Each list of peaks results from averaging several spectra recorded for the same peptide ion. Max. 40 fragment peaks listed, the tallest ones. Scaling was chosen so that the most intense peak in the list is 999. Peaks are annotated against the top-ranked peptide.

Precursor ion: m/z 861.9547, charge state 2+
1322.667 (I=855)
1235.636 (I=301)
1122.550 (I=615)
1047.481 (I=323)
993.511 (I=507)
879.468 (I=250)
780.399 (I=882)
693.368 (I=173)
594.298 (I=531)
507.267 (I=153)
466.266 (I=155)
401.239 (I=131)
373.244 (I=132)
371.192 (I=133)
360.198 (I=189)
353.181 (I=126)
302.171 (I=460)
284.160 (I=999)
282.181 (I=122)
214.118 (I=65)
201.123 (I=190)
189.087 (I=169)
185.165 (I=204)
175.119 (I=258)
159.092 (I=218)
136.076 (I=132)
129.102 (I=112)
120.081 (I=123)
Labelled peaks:
mz,ion
175.119,y1 +R
360.198,y3 +GQ
507.267,y4 +F
594.298,y5 +S
693.368,y6 +V
780.399,y7 +S
879.468,y8 +V
993.511,y9 +N
1122.550,y10 +E
1235.636,y11 +L
1322.667,y12 +S
189.087,b2 +TS
302.171,b3 +L
401.239,b4 +V
284.160,b3-H2O
373.244,a4
201.123,int(SL)
214.118,int(NV)
120.081,immonium F
Putative IDs:
  TSLVSLENVSVSFGQR [0.99]
Elemental formula: C74H123N21O26
Share of listed intensity explained: 82%
Protein: Zinc import ATP-binding protein ZnuC (znuC, P0A9X1)
Location: 2-17
Taxon: Escherichia coli
Residues the ladder does not order: T1-S2, G14-Q15

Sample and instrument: The sample was sourced from Escherichia coli. Fragmentation = HCD.